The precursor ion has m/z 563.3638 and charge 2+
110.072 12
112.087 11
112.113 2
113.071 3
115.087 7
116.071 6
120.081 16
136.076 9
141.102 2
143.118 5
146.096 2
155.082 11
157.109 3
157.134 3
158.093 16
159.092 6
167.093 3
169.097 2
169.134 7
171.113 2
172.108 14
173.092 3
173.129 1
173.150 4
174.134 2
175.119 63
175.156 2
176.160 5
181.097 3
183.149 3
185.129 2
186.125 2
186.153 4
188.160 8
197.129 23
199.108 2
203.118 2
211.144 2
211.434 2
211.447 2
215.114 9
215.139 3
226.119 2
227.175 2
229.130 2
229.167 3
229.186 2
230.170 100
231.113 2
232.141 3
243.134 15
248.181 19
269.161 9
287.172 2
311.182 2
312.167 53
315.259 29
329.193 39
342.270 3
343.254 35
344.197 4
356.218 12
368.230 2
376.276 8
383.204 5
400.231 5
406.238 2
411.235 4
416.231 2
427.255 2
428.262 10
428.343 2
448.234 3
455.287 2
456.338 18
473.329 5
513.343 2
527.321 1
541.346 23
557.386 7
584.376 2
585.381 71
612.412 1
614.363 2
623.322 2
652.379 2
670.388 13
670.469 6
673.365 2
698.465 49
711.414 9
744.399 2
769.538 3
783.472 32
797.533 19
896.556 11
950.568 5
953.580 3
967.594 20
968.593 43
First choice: [TMT6plex]-ILEIVPGR (confidence 0.99)
Matched intensity: 68%
Stretches of unproven order: none
Assigned peaks: y1 175.119, y2 232.141, y3 329.193, y4 428.262, y5 541.346, y6 670.388, y7 783.472, b1 343.254, b2 456.338, b3 585.381, b4 698.465, b5 797.533, y1-18 157.109, y1-17 158.093, y2-17 215.114, y3-18 311.182, y3-17 312.167, y4-17 411.235, y6-18 652.379, a1 315.259, a2 428.343, a3 557.386, a4 670.469, a5 769.538, int PG 155.082, int VP-28 169.134, int VP 197.129, int LE-28 215.139, int LE 243.134, int LEI 356.218, int LEIV 455.287, immonium R-17 112.087, tag ion 230.170

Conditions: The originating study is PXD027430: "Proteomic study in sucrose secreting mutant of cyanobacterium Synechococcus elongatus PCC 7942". Sample from Synechococcus elongatus PCC 7942 = FACHB-805. Conditions of this sample: strain: PCC 7942. Proteins were digested with trypsin. What were the spectra measured on? Q Exactive HF.